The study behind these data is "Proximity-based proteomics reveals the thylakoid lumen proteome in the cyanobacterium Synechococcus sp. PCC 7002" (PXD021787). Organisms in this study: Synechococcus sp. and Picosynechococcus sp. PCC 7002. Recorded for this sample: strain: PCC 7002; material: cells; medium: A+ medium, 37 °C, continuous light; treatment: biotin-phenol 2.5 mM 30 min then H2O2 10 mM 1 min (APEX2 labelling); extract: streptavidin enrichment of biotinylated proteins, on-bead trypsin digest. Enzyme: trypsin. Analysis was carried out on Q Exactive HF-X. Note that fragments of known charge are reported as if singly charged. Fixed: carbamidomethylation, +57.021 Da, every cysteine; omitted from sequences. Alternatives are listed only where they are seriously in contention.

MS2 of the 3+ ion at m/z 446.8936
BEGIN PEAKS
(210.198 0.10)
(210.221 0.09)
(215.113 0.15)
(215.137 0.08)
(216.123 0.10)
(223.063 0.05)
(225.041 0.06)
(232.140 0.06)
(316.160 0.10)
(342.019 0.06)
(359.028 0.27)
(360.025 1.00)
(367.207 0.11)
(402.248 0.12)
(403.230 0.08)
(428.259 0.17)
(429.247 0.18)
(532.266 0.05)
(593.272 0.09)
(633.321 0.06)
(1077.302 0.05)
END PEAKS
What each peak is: 403.230 y(3) +VER, 532.266 y(4) +E, 633.321 y(5) +T, 593.272 b(5)
Possible peptides:
#1 YSRGEITEVER: high
Modified residues: none; Error: +1.1 ppm; Neutral mass: 1337.659 Da; Residues the ladder does not order: Y1-E5, V9-R11